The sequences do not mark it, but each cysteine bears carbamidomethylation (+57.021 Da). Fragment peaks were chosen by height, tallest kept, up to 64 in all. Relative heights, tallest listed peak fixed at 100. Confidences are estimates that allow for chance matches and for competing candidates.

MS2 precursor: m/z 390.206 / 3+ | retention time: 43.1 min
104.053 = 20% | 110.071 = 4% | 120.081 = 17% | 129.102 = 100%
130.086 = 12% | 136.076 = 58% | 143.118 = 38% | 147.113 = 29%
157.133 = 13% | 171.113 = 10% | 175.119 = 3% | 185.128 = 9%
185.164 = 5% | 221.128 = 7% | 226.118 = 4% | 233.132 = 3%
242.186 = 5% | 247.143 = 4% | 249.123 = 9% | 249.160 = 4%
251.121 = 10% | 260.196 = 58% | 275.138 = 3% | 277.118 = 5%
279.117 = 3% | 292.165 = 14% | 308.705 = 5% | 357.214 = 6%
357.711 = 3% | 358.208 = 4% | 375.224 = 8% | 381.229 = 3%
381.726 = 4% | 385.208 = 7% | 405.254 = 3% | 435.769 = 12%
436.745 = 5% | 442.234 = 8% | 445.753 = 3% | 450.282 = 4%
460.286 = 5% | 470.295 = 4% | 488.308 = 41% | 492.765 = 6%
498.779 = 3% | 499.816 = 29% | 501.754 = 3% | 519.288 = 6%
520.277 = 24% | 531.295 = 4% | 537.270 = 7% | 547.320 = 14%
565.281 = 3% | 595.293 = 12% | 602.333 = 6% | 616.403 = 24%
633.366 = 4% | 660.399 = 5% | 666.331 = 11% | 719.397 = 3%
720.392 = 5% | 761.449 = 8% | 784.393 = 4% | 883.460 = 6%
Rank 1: MFETLSANKK
How sure: 0.99
Calculated mass: 1167.5958 Da | Intensity explained: 32% | Backbone bonds with an ion: 7 of 9 | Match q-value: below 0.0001 | Source protein: Signal peptidase I (lepB, A0A3E4KRK3) | Residues: 337-346 | Taxon: Bacteroides intestinalis | Measured neutral mass: 1167.596 Da | Residues whose order the peaks leave open: A7-K9
Peak assignments: [(147.113, "y1"), (460.286, "y4"), (547.320, "y5"), (660.399, "y6"), (761.449, "y7"), (381.229, "y7(2+)"), (445.753, "y8(2+)"), (519.288, "y9(2+)"), (279.117, "b2"), (129.102, "y1-H2O"), (130.086, "y1-NH3"), (436.745, "y8-H2O(2+)"), (251.121, "a2"), (104.053, "immonium M"), (120.081, "immonium F")]

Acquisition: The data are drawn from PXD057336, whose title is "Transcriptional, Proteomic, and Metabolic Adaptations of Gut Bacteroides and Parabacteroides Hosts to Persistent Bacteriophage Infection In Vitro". The digestion used trypsin. Fragmentation was carried out by HCD, with Orbitrap Exploris 480 as the instrument.